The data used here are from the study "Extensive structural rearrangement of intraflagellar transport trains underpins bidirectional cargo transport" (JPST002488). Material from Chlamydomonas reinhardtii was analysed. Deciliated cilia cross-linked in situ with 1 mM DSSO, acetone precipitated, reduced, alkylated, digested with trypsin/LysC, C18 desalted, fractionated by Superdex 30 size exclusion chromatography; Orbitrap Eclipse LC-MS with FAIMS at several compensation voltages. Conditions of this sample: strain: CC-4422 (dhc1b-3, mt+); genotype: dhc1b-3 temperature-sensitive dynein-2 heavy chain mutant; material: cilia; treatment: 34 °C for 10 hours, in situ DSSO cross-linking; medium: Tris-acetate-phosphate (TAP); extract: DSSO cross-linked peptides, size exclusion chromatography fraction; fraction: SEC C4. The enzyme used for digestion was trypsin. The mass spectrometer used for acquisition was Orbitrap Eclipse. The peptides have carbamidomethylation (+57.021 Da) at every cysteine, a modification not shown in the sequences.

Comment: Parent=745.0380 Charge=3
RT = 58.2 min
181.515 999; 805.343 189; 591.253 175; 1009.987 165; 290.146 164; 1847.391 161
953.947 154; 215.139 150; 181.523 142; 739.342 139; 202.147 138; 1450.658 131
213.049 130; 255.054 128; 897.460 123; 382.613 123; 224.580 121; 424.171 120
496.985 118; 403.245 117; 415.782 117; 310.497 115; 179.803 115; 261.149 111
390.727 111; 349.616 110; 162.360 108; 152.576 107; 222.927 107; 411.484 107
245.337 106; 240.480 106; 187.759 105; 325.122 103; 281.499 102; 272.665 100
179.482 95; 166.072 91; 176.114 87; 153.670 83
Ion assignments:
- y2, 290.146
- y4, 591.253
- y6, 805.343
- y18 2+, 1009.987
- b2, 215.139
Rank 1: LTIAQITHAAEAHAVDWDDR - about even